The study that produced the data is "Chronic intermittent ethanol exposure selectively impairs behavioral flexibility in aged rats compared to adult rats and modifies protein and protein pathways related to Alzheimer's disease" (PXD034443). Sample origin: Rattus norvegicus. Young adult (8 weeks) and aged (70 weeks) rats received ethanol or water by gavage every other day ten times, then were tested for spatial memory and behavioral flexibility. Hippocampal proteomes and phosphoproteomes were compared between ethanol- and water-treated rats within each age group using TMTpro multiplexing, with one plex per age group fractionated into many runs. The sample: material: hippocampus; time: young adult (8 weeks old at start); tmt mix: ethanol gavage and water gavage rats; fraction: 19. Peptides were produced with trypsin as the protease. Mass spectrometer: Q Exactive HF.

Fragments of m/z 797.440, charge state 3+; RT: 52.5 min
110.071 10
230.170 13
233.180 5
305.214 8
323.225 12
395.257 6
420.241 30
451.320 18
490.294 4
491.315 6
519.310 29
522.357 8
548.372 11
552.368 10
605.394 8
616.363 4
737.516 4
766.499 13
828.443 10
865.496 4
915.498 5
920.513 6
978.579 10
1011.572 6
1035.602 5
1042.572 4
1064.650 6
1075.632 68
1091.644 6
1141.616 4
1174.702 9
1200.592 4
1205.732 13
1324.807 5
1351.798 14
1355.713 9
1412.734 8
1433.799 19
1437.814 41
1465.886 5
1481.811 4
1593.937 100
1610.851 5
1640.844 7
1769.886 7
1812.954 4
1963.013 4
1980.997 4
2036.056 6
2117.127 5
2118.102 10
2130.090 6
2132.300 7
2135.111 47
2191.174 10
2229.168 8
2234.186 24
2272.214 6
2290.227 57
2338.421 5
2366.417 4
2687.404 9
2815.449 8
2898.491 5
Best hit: (tmtpro)-K(tmtpro)C(cam)DEVDGIDEVAK(tmtpro)
Match confidence: 0.90
Also possible: n/a
Calculated monoisotopic mass: 2389.2981 Da
Share of listed intensity explained: 12%
Backbone bonds with an ion: 9 of 12
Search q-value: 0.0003
Taxon: Rattus norvegicus
Fragment assignments:
110.071 10 ?
230.170 13 ?
233.180 5 ?
305.214 8 tag ion
323.225 12 ?
395.257 6 ?
420.241 30 ?
451.320 18 y1
490.294 4 ?
491.315 6 ?
519.310 29 ?
522.357 8 y2
548.372 11 ?
552.368 10 ?
605.394 8 ?
616.363 4 ?
737.516 4 b1
766.499 13 ?
828.443 10 ?
865.496 4 y5
915.498 5 ?
920.513 6 ?
978.579 10 y6
1011.572 6 ?
1035.602 5 y7
1042.572 4 ?
1064.650 6 ?
1075.632 68 ?
1091.644 6 ?
1141.616 4 b4
1174.702 9 ?
1200.592 4 ?
1205.732 13 ?
1324.807 5 ?
1351.798 14 ?
1355.713 9 b6
1412.734 8 b7
1433.799 19 ?
1437.814 41 ?
1465.886 5 ?
1481.811 4 ?
1593.937 100 ?
1610.851 5 ?
1640.844 7 b9
1769.886 7 b10
1812.954 4 ?
1963.013 4 ?
1980.997 4 ?
2036.056 6 ?
2117.127 5 ?
2118.102 10 ?
2130.090 6 ?
2132.300 7 ?
2135.111 47 ?
2191.174 10 ?
2229.168 8 ?
2234.186 24 ?
2272.214 6 ?
2290.227 57 ?
2338.421 5 ?
2366.417 4 ?
2687.404 9 ?
2815.449 8 ?
2898.491 5 ?
Another precursor seems to contribute: (tmtpro)-DVPPDTITK(tmtpro)/2 at m/z 797.47, with b2 = 519.310 | y2 = 552.368 | b3 = 616.363 | y4 = 766.499 | b5 = 828.443 | b7 = 1042.572 | y7 = 1075.632 | y8 = 1174.702